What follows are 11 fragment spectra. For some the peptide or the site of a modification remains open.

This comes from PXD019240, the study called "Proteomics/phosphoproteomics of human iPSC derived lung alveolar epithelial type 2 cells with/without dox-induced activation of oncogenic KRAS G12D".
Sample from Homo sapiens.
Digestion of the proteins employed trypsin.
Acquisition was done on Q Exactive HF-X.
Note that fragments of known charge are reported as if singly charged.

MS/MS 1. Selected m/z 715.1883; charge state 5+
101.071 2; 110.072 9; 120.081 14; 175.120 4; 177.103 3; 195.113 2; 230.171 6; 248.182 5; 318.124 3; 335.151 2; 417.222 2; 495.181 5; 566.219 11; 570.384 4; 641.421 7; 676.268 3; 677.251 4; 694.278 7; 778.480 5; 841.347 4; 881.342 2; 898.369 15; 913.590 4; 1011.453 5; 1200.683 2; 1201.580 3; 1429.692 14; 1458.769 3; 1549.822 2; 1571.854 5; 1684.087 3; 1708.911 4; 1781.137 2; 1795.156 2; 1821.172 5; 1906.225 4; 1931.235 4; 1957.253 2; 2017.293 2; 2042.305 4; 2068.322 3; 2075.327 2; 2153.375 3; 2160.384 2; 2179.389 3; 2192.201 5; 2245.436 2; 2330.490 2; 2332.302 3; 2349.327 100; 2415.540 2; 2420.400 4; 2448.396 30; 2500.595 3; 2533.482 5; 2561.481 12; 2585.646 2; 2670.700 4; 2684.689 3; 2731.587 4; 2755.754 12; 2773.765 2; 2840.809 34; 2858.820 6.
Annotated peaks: [(175.120, "y1 +R"), (335.151, "y2 +C[Carbamidomethyl]"), (495.181, "y3 +C[Carbamidomethyl]"), (566.219, "y4 +A"), (694.278, "y5 +Q"), (841.347, "y6 +F"), (898.369, "y7 +G"), (1011.453, "y8 +I"), (570.384, "b4"), (641.421, "b5 +A"), (778.480, "b6 +H"), (1549.822, "b12"), (2349.327, "b17"), (2448.396, "b18 +V"), (2561.481, "b19 +I"), (2731.587, "b21 +IG"), (318.124, "y2-NH3"), (677.251, "y5-NH3"), (881.342, "y7-NH3"), (2332.302, "b17-NH3"), (2420.400, "a18"), (2533.482, "a19"), (101.071, "imm Q"), (110.072, "imm H"), (120.081, "imm F"), (230.171, "tag ion")]
ID: [TMT6plex]-AGVLAHLEEERDLK[TMT6plex]ITDVIIGFQAC[Carbamidomethyl]C[Carbamidomethyl]R
Confidence in the match: 0.99
Lower-ranked matches: none in contention
Error: -0.1 ppm
Intensity explained: 61%
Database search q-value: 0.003
Protein's organism: Homo sapiens
Neutral mass: 3570.905 Da

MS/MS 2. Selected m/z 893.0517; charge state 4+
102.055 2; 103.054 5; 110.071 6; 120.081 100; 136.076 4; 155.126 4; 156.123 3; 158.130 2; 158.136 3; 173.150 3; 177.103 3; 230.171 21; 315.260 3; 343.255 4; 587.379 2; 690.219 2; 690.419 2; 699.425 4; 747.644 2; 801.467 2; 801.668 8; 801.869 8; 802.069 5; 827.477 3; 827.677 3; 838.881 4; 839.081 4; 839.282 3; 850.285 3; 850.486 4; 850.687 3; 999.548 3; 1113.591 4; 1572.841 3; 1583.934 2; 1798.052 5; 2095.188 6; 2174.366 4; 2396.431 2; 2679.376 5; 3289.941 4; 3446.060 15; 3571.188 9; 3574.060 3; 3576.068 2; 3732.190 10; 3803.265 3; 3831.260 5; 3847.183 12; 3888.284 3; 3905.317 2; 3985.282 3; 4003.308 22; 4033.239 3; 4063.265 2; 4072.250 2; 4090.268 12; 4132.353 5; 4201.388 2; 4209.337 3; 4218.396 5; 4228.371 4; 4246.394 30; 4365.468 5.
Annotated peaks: [(587.379, "b3 +[TMT6plex]-MLL"), (102.055, "imm E"), (230.171, "tag ion")]
ID: [TMT6plex]-MLLPNILLTGTPGVGK[TMT6plex]TTLGK[TMT6plex]ELASK[TMT6plex]
Confidence in the match: 0.60
Lower-ranked matches: none of these 0.40
Neutral mass: 3568.178 Da

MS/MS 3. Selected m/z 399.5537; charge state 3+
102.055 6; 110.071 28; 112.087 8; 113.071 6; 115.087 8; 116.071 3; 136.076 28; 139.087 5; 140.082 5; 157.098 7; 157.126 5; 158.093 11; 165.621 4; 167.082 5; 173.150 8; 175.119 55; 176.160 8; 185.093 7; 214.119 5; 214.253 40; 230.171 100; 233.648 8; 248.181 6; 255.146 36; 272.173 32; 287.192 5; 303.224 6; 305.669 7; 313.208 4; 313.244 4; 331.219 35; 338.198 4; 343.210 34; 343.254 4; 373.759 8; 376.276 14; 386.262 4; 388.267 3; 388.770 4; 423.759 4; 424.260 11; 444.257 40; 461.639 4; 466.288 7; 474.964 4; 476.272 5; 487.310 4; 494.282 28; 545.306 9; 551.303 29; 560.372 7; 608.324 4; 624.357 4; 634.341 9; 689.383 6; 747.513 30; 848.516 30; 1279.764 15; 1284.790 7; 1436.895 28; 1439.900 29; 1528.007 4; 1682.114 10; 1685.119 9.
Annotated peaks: [(175.119, "y1 +R"), (272.173, "y2 +P"), (343.210, "y3 +A"), (444.257, "y4 +T"), (545.306, "y5 +T"), (331.219, "b1 +[TMT6plex]-T"), (494.282, "b2 +Y"), (551.303, "b3 +G"), (158.093, "y1-NH3"), (255.146, "y2-NH3"), (214.119, "y4-NH3++"), (476.272, "b2-H2O"), (634.341, "b4-H2O"), (303.224, "a1"), (466.288, "a2"), (112.087, "imm R-NH3"), (136.076, "imm Y"), (230.171, "tag ion")]
ID: [TMT6plex]-TYGTTTAPR
Confidence in the match: 0.99
Lower-ranked matches: none in contention
Error: -0.6 ppm
Intensity explained: 53%
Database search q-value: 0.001
Protein's organism: Homo sapiens
Neutral mass: 1195.639 Da

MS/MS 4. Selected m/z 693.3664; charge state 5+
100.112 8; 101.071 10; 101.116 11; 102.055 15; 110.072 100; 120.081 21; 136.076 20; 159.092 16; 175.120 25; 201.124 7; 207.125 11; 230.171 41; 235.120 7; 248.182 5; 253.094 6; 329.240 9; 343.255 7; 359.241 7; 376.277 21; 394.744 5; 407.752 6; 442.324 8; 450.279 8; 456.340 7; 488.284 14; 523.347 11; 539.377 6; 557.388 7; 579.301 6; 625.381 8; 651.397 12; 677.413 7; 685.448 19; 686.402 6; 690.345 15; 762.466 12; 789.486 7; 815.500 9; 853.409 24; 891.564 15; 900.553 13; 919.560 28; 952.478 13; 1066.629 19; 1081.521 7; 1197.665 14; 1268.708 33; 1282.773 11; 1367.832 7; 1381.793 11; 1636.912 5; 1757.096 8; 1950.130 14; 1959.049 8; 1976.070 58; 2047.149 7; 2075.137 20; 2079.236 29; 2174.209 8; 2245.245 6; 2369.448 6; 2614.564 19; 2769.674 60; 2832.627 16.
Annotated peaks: [(175.120, "y1 +R"), (359.241, "y3 +AL"), (488.284, "y4 +E"), (690.345, "y6 +SD"), (853.409, "y7 +Y"), (952.478, "y8 +V"), (1081.521, "y9 +E"), (343.255, "b1 +[TMT6plex]-I"), (456.340, "b2 +L"), (557.388, "b3 +T"), (685.448, "b4 +Q"), (919.560, "b6 +PH"), (1066.629, "b7 +F"), (1197.665, "b8 +M"), (1268.708, "b9 +A"), (1381.793, "b10 +L"), (1976.070, "b15"), (2075.137, "b16 +V"), (2174.209, "b17 +V"), (2245.245, "b18 +A"), (539.377, "b3-H2O"), (1959.049, "b15-NH3"), (891.564, "a6"), (2047.149, "a16"), (207.125, "internal PH-CO"), (235.120, "internal PH"), (253.094, "internal HD"), (101.071, "imm Q"), (102.055, "imm E"), (110.072, "imm H"), (120.081, "imm F"), (136.076, "imm Y"), (230.171, "tag ion")]
ID: [TMT6plex]-ILTQPHFMALLQTHDVVAHEVYSDEALR
Confidence in the match: 0.99
Lower-ranked matches: none in contention
Error: -0.4 ppm
Intensity explained: 62%
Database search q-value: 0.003
Protein's organism: Homo sapiens
Neutral mass: 3461.796 Da

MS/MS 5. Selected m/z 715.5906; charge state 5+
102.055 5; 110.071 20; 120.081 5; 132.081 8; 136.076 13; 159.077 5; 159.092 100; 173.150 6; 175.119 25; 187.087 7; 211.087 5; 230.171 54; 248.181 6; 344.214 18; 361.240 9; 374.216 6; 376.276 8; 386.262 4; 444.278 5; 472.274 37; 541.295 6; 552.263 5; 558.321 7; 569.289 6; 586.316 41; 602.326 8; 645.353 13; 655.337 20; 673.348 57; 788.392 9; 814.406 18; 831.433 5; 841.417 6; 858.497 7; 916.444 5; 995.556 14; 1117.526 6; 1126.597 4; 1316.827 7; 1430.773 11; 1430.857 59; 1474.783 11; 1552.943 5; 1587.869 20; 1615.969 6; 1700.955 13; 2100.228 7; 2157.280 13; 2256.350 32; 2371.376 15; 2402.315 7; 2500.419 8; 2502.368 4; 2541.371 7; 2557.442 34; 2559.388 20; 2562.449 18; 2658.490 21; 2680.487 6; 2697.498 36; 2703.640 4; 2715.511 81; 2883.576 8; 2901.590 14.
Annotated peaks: [(175.119, "y1 +R"), (374.216, "y3 +AQ"), (602.326, "y5 +EV"), (788.392, "y7 +GE"), (1117.526, "y10 +NSQ"), (1474.783, "y11 +K[TMT6plex]"), (1587.869, "y12 +L"), (1700.955, "y13 +I"), (2157.280, "y15 +K[TMT6plex]V"), (2256.350, "y16 +V"), (2371.376, "y17 +D"), (2500.419, "y18 +E"), (2557.442, "y19 +G"), (2715.511, "y21 +GT"), (2901.590, "y22 +W"), (344.214, "b1 +[TMT6plex]-N"), (472.274, "b2 +Q"), (586.316, "b3 +N"), (673.348, "b4 +S"), (916.444, "b6 +WG"), (2658.490, "b18"), (2697.498, "y21-H2O"), (2883.576, "y22-H2O"), (569.289, "b3-NH3"), (655.337, "b4-H2O"), (841.417, "b5-H2O"), (444.278, "a2"), (558.321, "a3"), (645.353, "a4"), (159.077, "internal GT"), (102.055, "imm E"), (159.092, "imm W"), (230.171, "tag ion")]
ID: [TMT6plex]-NQNSWGTGEDVK[TMT6plex]VILK[TMT6plex]NSQGEEVAQR
Confidence in the match: 0.99
Lower-ranked matches: none in contention
Error: +0.3 ppm
Intensity explained: 70%
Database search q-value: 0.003
Protein's organism: Homo sapiens
Neutral mass: 3572.917 Da

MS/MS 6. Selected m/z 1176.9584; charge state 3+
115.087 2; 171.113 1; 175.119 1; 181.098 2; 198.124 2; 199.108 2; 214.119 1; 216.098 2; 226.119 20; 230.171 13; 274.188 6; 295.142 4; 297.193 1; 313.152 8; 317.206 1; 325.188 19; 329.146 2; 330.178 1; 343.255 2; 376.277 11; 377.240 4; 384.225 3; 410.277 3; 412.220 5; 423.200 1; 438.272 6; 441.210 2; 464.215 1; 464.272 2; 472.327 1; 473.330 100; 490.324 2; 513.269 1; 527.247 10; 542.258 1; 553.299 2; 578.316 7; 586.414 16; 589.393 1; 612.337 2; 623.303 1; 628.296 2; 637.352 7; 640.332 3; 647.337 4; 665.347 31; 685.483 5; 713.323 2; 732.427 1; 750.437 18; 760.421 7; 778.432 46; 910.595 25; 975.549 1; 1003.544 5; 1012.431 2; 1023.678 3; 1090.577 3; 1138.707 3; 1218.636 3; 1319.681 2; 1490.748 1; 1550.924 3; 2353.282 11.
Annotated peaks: [(376.277, "y1 +K[TMT6plex]"), (473.330, "y2 +P"), (586.414, "y3 +I"), (685.483, "y4 +V"), (910.595, "y6 +PQ"), (1023.678, "y7 +L"), (1138.707, "y8 +D"), (377.240, "b1 +[TMT6plex]-F"), (464.272, "b2 +S"), (578.316, "b3 +N"), (665.347, "b4 +S"), (778.432, "b5 +I"), (1003.544, "b7 +PQ"), (1090.577, "b8 +S"), (1218.636, "b9 +Q"), (1319.681, "b10 +T"), (1490.748, "b12 +GN"), (647.337, "b4-H2O"), (760.421, "b5-H2O"), (637.352, "a4"), (750.437, "a5"), (975.549, "a7"), (171.113, "internal TP-CO"), (181.098, "internal TP-H2O"), (198.124, "internal PQ-CO"), (199.108, "internal TP"), (214.119, "internal NV"), (216.098, "internal QS"), (226.119, "internal PQ"), (295.142, "internal PQS-H2O"), (313.152, "internal PQS"), (325.188, "internal PQV"), (329.146, "internal NVD"), (412.220, "internal NSIP"), (438.272, "internal LPQV"), (441.210, "internal PQSQ"), (527.247, "internal PTNVD"), (542.258, "internal PQSQT"), (640.332, "internal PTNVDL"), (230.171, "tag ion")]
ID: [TMT6plex]-FSNSIPQSQTGNSETATPTNVDLPQVIPK[TMT6plex]
Confidence in the match: 0.99
Lower-ranked matches: none in contention
Error: +0.6 ppm
Intensity explained: 88%
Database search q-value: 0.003
Protein's organism: Homo sapiens
Neutral mass: 3527.853 Da

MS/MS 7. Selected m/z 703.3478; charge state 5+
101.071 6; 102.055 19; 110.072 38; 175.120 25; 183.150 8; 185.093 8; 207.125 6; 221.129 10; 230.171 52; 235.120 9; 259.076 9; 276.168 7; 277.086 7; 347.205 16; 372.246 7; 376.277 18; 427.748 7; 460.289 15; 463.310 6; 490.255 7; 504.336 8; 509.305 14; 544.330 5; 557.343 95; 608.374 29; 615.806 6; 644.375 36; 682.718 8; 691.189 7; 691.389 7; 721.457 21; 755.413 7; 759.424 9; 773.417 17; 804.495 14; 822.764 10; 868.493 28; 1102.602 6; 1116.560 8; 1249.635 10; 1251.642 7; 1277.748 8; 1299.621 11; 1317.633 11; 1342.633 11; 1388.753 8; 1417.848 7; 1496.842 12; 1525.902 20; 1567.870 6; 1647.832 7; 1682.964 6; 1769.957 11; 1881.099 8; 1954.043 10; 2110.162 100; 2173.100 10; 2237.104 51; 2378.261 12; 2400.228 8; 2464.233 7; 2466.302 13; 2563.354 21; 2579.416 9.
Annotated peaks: [(175.120, "y1 +R"), (276.168, "y2 +T"), (347.205, "y3 +A"), (460.289, "y4 +L"), (557.343, "y5 +P"), (644.375, "y6 +S"), (773.417, "y7 +E"), (372.246, "b2 +[TMT6plex]-AA"), (509.305, "b3 +H"), (608.374, "b4 +V"), (721.457, "b5 +L"), (868.493, "b6 +M[Oxidation]"), (1102.602, "b8 +PH"), (1647.832, "b13"), (2237.104, "b18"), (2464.233, "b20 +IN"), (755.413, "y7-H2O"), (804.495, "b6-CH4SO"), (2173.100, "b18-CH4SO"), (2400.228, "b20-CH4SO"), (185.093, "internal SP"), (207.125, "internal PH-CO"), (235.120, "internal PH"), (259.076, "internal EM[Oxidation]-H2O"), (277.086, "internal EM[Oxidation]"), (102.055, "imm E"), (110.072, "imm H"), (230.171, "tag ion")]
ID: [TMT6plex]-AAHVLM[Oxidation]PHESTVEHTHVDINEM[Oxidation]ESPLATR
Confidence in the match: 0.98
Lower-ranked matches: none in contention
Error: -0.0 ppm
Intensity explained: 57%
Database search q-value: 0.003
Protein's organism: Homo sapiens
Neutral mass: 3511.703 Da

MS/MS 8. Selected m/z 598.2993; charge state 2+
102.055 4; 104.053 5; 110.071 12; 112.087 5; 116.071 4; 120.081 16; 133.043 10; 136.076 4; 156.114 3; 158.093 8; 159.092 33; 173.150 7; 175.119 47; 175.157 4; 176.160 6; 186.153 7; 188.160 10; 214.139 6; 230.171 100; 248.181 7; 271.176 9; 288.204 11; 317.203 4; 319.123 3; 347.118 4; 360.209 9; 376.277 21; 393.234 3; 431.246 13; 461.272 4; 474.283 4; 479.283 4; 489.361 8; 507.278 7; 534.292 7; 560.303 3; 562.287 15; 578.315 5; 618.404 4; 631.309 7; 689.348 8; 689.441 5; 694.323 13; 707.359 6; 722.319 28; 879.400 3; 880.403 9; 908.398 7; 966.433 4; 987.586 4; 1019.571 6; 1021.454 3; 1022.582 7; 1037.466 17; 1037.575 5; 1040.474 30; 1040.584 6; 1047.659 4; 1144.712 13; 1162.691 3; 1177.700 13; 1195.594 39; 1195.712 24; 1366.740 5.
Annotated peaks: [(175.119, "y1 +R"), (288.204, "y2 +L"), (474.283, "y3 +W"), (879.400, "y6 +NMC[Carbamidomethyl]"), (317.203, "b1 +[TMT6plex]-S"), (431.246, "b2 +N"), (562.287, "b3 +M"), (722.319, "b4 +C[Carbamidomethyl]"), (908.398, "b5 +W"), (158.093, "y1-NH3"), (271.176, "y2-NH3"), (534.292, "a3"), (694.323, "a4"), (880.403, "a5"), (1195.594, "precursor"), (104.053, "imm M"), (112.087, "imm R-NH3"), (133.043, "imm C(cam)"), (159.092, "imm W"), (230.171, "tag ion")]
ID: [TMT6plex]-SNMC[Carbamidomethyl]WLR
Confidence in the match: 0.99
Lower-ranked matches: none in contention
Error: -0.0 ppm
Intensity explained: 52%
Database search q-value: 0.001
Protein's organism: Homo sapiens
Neutral mass: 1194.584 Da

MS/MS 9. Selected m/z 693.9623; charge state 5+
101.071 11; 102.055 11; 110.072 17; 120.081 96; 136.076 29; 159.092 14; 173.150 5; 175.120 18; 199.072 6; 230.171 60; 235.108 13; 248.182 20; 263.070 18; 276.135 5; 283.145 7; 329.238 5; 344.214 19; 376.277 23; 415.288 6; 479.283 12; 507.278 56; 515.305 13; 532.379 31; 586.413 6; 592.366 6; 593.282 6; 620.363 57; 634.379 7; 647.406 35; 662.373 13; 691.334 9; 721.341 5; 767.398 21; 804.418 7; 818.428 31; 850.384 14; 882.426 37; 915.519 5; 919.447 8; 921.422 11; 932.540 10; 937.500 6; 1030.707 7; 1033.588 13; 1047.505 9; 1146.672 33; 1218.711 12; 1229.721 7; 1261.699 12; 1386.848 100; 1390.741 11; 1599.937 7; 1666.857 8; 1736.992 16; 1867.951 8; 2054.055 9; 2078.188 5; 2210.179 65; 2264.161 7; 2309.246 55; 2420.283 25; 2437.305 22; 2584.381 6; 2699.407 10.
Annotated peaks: [(376.277, "y1 +K[TMT6plex]"), (532.379, "y2 +R"), (647.406, "y3 +D"), (932.540, "y6 +GID"), (1033.588, "y7 +T"), (1146.672, "y8 +L"), (1261.699, "y9 +D"), (1390.741, "y10 +E"), (1666.857, "y12 +FE"), (2210.179, "y15 +GK[TMT6plex]E"), (2309.246, "y16 +V"), (2437.305, "y17 +Q"), (2584.381, "y18 +F"), (2699.407, "y19 +D"), (344.214, "b1 +[TMT6plex]-N"), (507.278, "b2 +Y"), (620.363, "b3 +I"), (767.398, "b4 +M[Oxidation]"), (882.426, "b5 +D"), (915.519, "y6-NH3"), (2420.283, "y17-NH3"), (818.428, "b5-CH4SO"), (479.283, "a2"), (592.366, "a3"), (263.070, "internal M[Oxidation]D"), (276.135, "internal FQ"), (415.288, "internal GK[TMT6plex]"), (634.379, "internal K[TMT6plex]EF"), (101.071, "imm Q"), (102.055, "imm E"), (120.081, "imm F"), (136.076, "imm Y"), (230.171, "tag ion")]
ID: [TMT6plex]-NYIM[Oxidation]DFQVGK[TMT6plex]EFEEDLTGIDDRK[TMT6plex]
Confidence in the match: 0.99
Lower-ranked matches: none in contention
Error: +0.3 ppm
Intensity explained: 68%
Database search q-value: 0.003
Protein's organism: Homo sapiens
Neutral mass: 3464.775 Da

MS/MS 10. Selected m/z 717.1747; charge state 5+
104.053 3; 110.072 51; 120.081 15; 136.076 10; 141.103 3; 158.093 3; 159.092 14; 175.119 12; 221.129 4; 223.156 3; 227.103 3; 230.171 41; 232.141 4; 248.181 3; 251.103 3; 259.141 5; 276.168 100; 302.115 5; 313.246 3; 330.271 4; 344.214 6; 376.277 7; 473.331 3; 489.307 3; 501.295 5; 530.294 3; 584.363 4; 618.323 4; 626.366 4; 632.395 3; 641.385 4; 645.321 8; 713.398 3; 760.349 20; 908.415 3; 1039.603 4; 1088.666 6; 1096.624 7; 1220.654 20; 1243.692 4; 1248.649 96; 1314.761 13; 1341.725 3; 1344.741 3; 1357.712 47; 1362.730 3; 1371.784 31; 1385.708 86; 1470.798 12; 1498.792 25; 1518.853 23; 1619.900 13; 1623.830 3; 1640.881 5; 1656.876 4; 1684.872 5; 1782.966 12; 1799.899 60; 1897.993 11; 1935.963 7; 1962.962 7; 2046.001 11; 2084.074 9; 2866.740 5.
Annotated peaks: [(175.119, "y1 +R"), (276.168, "y2 +T"), (618.323, "y5 +NID"), (1088.666, "y7 +K[TMT6plex]L"), (1314.761, "y9 +PE"), (1371.784, "y10 +G"), (1518.853, "y11 +F"), (1619.900, "y12 +T"), (1782.966, "y13 +Y"), (1897.993, "y14 +D"), (2084.074, "y15 +W"), (344.214, "b1 +[TMT6plex]-N"), (530.294, "b2 +W"), (645.321, "b3 +D"), (760.349, "b4 +D"), (1248.649, "b6 +MK[TMT6plex]"), (1385.708, "b7 +H"), (1498.792, "b8 +L"), (1684.872, "b9 +W"), (1799.899, "b10 +D"), (1962.962, "b11 +Y"), (158.093, "y1-NH3"), (259.141, "y2-NH3"), (713.398, "y6-H2O"), (2046.001, "b12-H2O"), (1220.654, "a6"), (1357.712, "a7"), (1470.798, "a8"), (1656.876, "a9"), (227.103, "internal PE"), (302.115, "internal WD"), (489.307, "internal MK[TMT6plex]"), (584.363, "internal PEK[TMT6plex]"), (626.366, "internal MK[TMT6plex]H"), (641.385, "internal GPEK[TMT6plex]"), (104.053, "imm M"), (110.072, "imm H"), (120.081, "imm F"), (136.076, "imm Y"), (159.092, "imm W"), (230.171, "tag ion")]
ID: [TMT6plex]-NWDDMK[TMT6plex]HLWDYTFGPEK[TMT6plex]LNIDTR
Confidence in the match: 0.99
Lower-ranked matches: none in contention
Error: -0.3 ppm
Intensity explained: 90%
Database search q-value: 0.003
Protein's organism: Homo sapiens
Neutral mass: 3580.837 Da

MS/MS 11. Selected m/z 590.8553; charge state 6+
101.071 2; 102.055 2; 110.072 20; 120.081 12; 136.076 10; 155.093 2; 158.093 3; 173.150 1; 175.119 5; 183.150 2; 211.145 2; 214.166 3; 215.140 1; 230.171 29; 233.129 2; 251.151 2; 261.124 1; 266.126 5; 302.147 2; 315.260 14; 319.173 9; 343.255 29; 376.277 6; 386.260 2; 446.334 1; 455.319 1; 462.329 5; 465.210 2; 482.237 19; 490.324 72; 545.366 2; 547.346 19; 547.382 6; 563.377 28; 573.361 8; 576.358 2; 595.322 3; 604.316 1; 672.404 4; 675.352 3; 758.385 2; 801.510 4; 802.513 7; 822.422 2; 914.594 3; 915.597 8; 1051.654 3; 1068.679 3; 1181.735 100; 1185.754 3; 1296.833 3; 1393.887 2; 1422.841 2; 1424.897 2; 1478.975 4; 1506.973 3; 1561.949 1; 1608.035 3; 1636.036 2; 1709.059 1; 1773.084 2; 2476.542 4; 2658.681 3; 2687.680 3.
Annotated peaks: [(175.119, "y1 +R"), (319.173, "y3 +GS"), (482.237, "y4 +Y"), (595.322, "y5 +I"), (758.385, "y6 +Y"), (1422.841, "y10"), (343.255, "b1 +[TMT6plex]-I"), (490.324, "b2 +F"), (801.510, "b5 +TPL"), (914.594, "b6 +L"), (1051.654, "b7 +H"), (158.093, "y1-NH3"), (302.147, "y3-NH3"), (465.210, "y4-NH3"), (573.361, "b3-H2O"), (315.260, "a1"), (462.329, "a2"), (563.377, "a3"), (183.150, "internal PL-CO"), (211.145, "internal PL"), (233.129, "internal PY-CO"), (251.151, "internal LH"), (261.124, "internal PY"), (266.126, "internal HQ"), (455.319, "internal K[TMT6plex]P"), (101.071, "imm Q"), (102.055, "imm E"), (110.072, "imm H"), (120.081, "imm F"), (136.076, "imm Y"), (230.171, "tag ion")]
ID: [TMT6plex]-IFTPLLHQIELEK[TMT6plex]PK[TMT6plex]PIPYIYGSR
Confidence in the match: 0.90
Lower-ranked matches: none in contention
Error: -0.2 ppm
Intensity explained: 59%
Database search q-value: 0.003
Protein's organism: Homo sapiens
Neutral mass: 3539.088 Da